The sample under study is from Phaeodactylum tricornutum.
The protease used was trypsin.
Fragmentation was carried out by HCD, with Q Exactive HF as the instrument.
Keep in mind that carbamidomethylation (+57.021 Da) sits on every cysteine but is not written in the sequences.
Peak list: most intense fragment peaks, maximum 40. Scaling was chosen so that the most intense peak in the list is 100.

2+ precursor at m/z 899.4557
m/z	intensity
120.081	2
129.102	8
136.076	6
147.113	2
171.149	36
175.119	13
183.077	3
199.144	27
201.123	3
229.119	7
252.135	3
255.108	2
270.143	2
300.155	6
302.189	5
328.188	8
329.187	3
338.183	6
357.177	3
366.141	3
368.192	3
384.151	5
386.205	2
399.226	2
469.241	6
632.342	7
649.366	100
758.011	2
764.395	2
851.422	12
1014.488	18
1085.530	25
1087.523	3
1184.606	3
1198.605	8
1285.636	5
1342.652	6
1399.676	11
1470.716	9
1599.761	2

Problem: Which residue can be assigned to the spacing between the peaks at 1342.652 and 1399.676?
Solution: The gap amounts to 57.024; the matching residue is glycine (G) at residue mass 57.021.

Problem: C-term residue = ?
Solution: Residue: arginine (R).

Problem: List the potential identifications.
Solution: VVEAGGSLAYSDPTIYR (confidence 0.99)

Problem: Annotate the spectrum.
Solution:
imm Y	136.076
a2	171.149
y1	175.119
b2	199.144
int SL	201.123
int VE	229.119
int VEA	300.155
b3	328.188
y2	338.183
int VEAG	357.177
b4	399.226
y5-NH3	632.342
y5	649.366
y6	764.395
y7	851.422
y8	1014.488
y9	1085.530
y10	1198.605
y11	1285.636
y12	1342.652
y13	1399.676
y14	1470.716
y15	1599.761

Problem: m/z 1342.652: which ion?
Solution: The ion y12 gives the peak at m/z 1342.652; it corresponds to the last 12 residues (GSLAYSDPTIYR), charge 1+.

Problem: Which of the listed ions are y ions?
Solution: y1, y2, y5, y6, y7, y8, y9, y10, y11, y12, y13, y14 and y15.

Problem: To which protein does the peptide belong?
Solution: SET domain-containing protein (PHATRDRAFT_42590, B7FNU8), residues 278 to 294.